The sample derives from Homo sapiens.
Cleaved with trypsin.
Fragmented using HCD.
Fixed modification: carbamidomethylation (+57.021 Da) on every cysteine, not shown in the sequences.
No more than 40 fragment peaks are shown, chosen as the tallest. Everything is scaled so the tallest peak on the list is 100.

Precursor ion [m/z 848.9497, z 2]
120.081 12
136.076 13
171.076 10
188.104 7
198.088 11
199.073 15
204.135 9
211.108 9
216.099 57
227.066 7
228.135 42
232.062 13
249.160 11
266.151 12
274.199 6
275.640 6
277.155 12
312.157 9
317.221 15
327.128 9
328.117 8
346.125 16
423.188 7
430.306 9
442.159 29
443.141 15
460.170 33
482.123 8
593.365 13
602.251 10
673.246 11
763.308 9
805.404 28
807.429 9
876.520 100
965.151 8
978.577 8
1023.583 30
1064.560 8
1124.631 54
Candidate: NTEDITFPSVYIGLK
Confidence: confident
Mods: none; Formula: C78H121N17O25; Calculated monoisotopic mass: 1695.8720 Da; Precursor error: +7.6 ppm; Backbone bonds with an ion: 8 of 14; Source protein: Tripartite motif-containing protein 16-like protein (TRIM16L, Q309B1); Residues: 74-88; Neutral mass: 1695.885 Da
Annotated peaks: 120.081 imm F, 136.076 imm Y, 188.104 a2, 198.088 b2-H2O, 199.073 b2-NH3, 216.099 b2, 249.160 internal YI-CO, 277.155 internal YI, 317.221 y3, 327.128 b3-H2O, 328.117 b3-NH3, 346.125 internal TED, 430.306 y4, 442.159 b4-H2O, 443.141 b4-NH3, 460.170 b4, 593.365 y5, 876.520 y8, 1023.583 y9, 1124.631 y10